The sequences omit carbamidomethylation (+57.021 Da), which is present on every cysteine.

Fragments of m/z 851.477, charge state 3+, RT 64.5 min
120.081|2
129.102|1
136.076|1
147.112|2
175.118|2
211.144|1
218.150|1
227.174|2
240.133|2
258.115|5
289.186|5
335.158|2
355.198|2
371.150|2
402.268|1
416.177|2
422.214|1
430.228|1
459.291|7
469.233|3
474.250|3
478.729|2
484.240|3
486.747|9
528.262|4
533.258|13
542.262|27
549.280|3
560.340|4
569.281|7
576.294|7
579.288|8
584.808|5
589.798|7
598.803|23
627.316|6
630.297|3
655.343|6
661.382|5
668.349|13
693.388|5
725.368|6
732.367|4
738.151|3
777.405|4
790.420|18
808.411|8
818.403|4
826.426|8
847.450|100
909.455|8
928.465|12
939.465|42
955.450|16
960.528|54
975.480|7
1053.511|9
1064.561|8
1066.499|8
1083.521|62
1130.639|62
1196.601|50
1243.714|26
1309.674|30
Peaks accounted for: 147.112: y1; 218.150: y2; 289.186: y3; 402.268: y4; 459.291: y5; 560.340: y6; 661.382: y7; 790.420: y8; 847.450: y9; 960.528: y10; 1130.639: y12; 1243.714: y13; 422.214: b4; 569.281: b5; 668.349: b6; 725.368: b7; 826.426: b8; 955.450: b9; 1083.521: b10; 542.262: b10^2; 1196.601: b11; 598.803: b11^2; 1309.674: b12; 655.343: b12^2; 129.102: y1-H2O; 808.411: b8-H2O; 469.233: b9-H2O^2; 1066.499: b10-NH3; 533.258: b10-H2O^2; 589.798: b11-H2O^2; 227.174: LL internal; 416.177: GTEQ internal; 120.081: Imm-F
Possible sequences:
1. LGHNFVGTEQLLLGLIGETTGIAAK: confident, 99%
Modifications: none
Molecular formula: C115H190N30O35
Calculated mass: 2551.4010 Da
From protein: Clp R domain-containing protein (PPAR00522_LOCUS14104, A0A7S0V3A7)
Residues: 50-74

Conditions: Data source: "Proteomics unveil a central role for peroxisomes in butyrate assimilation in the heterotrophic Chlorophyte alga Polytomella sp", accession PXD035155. The sample was prepared from Polytomella sp. SAG 198.80. The sample: strain: SAG 198.80; material: cells; medium: HBP medium with butyrate (1 gC/L); time: exponential growth phase. The proteins were cleaved with trypsin. These spectra were measured on Q Exactive HF.